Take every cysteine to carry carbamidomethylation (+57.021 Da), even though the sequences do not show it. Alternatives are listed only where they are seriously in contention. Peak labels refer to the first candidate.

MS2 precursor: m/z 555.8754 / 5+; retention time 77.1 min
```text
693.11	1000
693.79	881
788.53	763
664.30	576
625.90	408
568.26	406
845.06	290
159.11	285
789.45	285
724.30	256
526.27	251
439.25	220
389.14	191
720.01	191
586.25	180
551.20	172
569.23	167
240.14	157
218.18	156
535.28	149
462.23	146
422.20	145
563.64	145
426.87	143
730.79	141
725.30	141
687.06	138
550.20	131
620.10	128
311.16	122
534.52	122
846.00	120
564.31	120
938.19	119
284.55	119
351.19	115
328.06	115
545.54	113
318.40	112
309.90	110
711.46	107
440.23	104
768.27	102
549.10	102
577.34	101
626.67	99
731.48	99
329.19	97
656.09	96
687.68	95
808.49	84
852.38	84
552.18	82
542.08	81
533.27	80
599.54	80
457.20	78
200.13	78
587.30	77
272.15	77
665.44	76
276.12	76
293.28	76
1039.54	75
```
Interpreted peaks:
218.18 y(2)+ +AK
462.23 y(4)+ +LM
577.34 y(5)+ +D
724.30 y(6)+ +F
852.38 y(7)+ +K
426.87 y(7)++
599.54 y(10)++ +ESE
656.09 y(11)++ +L
720.01 y(12)++ +Q
788.53 y(13)++ +H
845.06 y(14)++ +I
938.19 y(15)++ +W
625.90 y(15)+++
664.30 y(16)+++ +D
693.11 y(17)+++ +S
457.20 b(4)+
586.25 b(5)+ +E
200.13 y(2)-H2O+
240.14 b(2)-H2O+
311.16 b(3)-H2O+
439.25 b(4)-H2O+
568.26 b(5)-H2O+
159.11 imm(W)
569.23 b(5)-H2O+ isotope
587.30 b(5)+ isotope
725.30 y(6)+ isotope
Candidate: EKAQELSDWIHQLESEKFDLMAK, highly likely
Mods: none
Formula: C123H191N31O40S
Cleavages seen: 15 of 22
Species: Homo sapiens
Precursor neutral mass: 2774.341 Da

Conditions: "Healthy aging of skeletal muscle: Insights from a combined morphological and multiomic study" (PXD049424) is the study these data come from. The material is from Homo sapiens. The sample: material: skeletal muscle biopsy; clinical group: healthy (no neuromuscular disorder); extract: whole tissue protein lysate, tryptic digest. Peptides were produced with trypsin as the protease. Precursors were fragmented using HCD; instrument: Orbitrap Fusion Lumos. Fragment tolerance: 0.5 m/z.